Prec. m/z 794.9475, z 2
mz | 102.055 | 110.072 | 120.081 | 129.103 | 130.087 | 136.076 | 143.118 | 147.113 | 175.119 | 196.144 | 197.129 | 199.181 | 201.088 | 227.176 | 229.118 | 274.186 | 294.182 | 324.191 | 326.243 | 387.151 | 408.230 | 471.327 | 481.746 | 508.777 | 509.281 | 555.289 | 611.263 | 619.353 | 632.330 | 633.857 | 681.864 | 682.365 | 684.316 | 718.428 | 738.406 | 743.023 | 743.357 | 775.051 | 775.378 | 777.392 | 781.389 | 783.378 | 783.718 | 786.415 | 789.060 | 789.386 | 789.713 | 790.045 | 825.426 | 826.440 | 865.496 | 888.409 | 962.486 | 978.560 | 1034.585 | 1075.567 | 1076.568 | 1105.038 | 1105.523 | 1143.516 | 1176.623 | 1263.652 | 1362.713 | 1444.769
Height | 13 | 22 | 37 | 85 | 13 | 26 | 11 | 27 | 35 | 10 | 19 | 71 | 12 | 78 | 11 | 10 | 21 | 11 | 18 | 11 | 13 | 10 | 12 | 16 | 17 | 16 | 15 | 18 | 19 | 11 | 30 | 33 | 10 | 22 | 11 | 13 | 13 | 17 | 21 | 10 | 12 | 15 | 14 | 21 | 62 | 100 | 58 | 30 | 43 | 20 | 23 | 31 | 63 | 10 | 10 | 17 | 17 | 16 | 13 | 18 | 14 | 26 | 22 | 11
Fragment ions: 147.11 [y1+ +K] | 294.18 [y2+ +F] | 408.23 [y3+ +N] | 555.29 [y4+ +F] | 825.43 [y7+ +GNV] | 962.49 [y8+ +H] | 481.75 [y8++] | 1075.57 [y9+ +I] | 1176.62 [y10+ +T] | 1263.65 [y11+ +S] | 632.33 [y11++] | 1362.71 [y12+ +V] | 681.86 [y12++] | 738.41 [y13++ +I] | 227.18 [b2+ +LI] | 326.24 [b3+ +V] | 129.10 [y1-H2O+] | 130.09 [y1-NH3+] | 199.18 [a2+] | 110.07 [H immonium] | 120.08 [F immonium] | 682.37 [y12++ 13C] | 1076.57 [y9+ 13C]
Peptide: LIVSTIHGNVFNFK
Match confidence: 99%
Modifications: none; Elemental formula: C75H117N19O19; Protein: Conserved archaeal protein (MMP0083, Q6M135); Neutral mass: 1587.880 Da; Order taken from the database: G8-V10

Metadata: Species listed for the study: Nitratidesulfovibrio vulgaris str. Hildenborough and Methanococcus maripaludis S2. Recorded for this sample: treatment: monoculture; material: whole cells; medium: CCMA medium, anaerobic, 37 °C; time: stationary phase. Protease for the digest: trypsin. The mass spectrometer used was Orbitrap Exploris 480, with HCD as the fragmentation method.